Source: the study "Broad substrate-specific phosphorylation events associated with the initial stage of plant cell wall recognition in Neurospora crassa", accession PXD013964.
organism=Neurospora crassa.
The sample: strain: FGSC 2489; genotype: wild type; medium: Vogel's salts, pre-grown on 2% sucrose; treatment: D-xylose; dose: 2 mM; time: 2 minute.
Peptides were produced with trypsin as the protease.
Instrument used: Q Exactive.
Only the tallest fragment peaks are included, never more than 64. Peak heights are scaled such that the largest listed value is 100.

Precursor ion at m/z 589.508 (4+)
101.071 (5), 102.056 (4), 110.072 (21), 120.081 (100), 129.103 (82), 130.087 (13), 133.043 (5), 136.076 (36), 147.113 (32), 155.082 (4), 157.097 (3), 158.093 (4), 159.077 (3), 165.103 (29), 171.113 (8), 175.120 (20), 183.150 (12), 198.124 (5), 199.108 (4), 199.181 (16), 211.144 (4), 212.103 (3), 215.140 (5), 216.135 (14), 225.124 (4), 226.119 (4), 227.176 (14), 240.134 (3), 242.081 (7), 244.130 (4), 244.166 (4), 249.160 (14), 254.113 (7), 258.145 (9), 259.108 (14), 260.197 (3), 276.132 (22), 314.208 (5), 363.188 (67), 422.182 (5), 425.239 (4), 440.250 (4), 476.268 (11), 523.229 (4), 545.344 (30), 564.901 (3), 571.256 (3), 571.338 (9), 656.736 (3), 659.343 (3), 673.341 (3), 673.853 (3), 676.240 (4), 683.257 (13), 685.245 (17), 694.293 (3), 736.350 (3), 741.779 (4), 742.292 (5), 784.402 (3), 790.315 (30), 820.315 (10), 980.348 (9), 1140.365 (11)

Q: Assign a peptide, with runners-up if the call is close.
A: FQTPSSKPLGTAC[Carbamidomethyl]C[Carbamidomethyl]HC[Carbamidomethyl]TSC[Carbamidomethyl]R
How sure: 99%

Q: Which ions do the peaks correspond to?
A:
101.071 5 imm(Q)
102.056 4 n/a
110.072 21 imm(H)
120.081 100 imm(F)
129.103 82 n/a
130.087 13 n/a
133.043 5 imm(C(cam))
136.076 36 n/a
147.113 32 n/a
155.082 4 n/a
157.097 3 n/a
158.093 4 y1-17
159.077 3 n/a
165.103 29 n/a
171.113 8 n/a
175.120 20 y1
183.150 12 n/a
198.124 5 n/a
199.108 4 n/a
199.181 16 n/a
211.144 4 n/a
212.103 3 n/a
215.140 5 n/a
216.135 14 n/a
225.124 4 n/a
226.119 4 n/a
227.176 14 n/a
240.134 3 n/a
242.081 7 n/a
244.130 4 n/a
244.166 4 n/a
249.160 14 n/a
254.113 7 n/a
258.145 9 n/a
259.108 14 b2-17
260.197 3 n/a
276.132 22 b2
314.208 5 n/a
363.188 67 n/a
422.182 5 y3
425.239 4 n/a
440.250 4 internal-PLGTA
476.268 11 n/a
523.229 4 y4
545.344 30 n/a
564.901 3 n/a
571.256 3 n/a
571.338 9 n/a
656.736 3 y10(2+)
659.343 3 n/a
673.341 3 n/a
673.853 3 n/a
676.240 4 y11-18(2+)
683.257 13 y5
685.245 17 y11(2+)
694.293 3 n/a
736.350 3 n/a
741.779 4 y12(2+)
742.292 5 n/a
784.402 3 n/a
790.315 30 y13(2+)
820.315 10 y6
980.348 9 y7
1140.365 11 y8

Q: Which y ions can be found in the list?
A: y1, y3, y4, y5, y6, y7, y8, y10, y11, y12 and y13.

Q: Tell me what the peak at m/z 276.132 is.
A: The peak at m/z 276.132 is b2: the first 2 residues (FQ), charge 1+.